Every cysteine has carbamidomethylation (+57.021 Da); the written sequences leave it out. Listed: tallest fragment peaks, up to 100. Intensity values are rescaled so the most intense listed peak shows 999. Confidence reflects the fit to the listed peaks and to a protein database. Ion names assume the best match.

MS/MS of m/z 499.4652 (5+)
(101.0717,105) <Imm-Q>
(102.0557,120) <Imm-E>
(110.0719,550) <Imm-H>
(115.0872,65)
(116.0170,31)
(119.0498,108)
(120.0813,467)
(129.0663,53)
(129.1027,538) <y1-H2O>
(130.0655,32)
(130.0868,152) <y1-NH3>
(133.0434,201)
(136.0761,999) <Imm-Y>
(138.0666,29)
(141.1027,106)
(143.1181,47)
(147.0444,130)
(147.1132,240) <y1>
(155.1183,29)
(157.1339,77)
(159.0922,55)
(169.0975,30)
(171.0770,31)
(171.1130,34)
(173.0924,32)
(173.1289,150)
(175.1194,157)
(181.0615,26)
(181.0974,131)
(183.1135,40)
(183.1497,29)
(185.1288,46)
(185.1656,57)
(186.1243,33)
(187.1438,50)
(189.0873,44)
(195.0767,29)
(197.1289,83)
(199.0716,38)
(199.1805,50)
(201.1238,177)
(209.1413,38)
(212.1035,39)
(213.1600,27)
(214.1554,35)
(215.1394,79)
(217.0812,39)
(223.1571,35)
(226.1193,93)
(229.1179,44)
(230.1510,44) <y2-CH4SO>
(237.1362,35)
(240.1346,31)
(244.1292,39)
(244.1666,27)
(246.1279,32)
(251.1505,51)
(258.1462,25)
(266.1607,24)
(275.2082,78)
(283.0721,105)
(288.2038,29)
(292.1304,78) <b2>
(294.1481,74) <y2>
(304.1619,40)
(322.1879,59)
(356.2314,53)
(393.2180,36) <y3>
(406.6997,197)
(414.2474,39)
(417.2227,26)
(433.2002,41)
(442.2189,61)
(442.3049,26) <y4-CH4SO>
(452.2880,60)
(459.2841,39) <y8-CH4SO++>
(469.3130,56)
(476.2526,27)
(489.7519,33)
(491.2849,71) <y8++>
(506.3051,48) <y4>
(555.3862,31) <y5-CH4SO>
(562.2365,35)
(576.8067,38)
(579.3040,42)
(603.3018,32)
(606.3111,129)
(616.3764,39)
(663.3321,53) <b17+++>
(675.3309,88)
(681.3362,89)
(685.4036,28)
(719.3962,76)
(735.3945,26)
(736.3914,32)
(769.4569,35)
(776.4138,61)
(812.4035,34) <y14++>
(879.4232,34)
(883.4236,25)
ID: YQLSIHKNPNTSEPQHLLVM(ox)K
How sure: 0.90
Next best: none
Modifications: oxidation on M20
Calculated mass: 2492.2846 Da
Error: +2.0 ppm
Bonds covered: 7 of 20
Source protein: Sodium/potassium-transporting ATPase subunit alpha-1 (ATP1A1, P05023)
Protein positions: 488-508
Residues the ladder does not order: Y1-Q2, L3-K7, N8-E13, P14-L17

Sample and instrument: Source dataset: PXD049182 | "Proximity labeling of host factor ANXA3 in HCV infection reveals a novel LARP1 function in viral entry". Sample conditions: organism: Homo sapiens; hepatitis C virus; strain: Huh7.5; material: cell lysate streptavidin pull-down; extract: biotinylated proteins, streptavidin enrichment, in-gel trypsin digest. Digestion was done with trypsin. Run on Q Exactive, fragmented with HCD.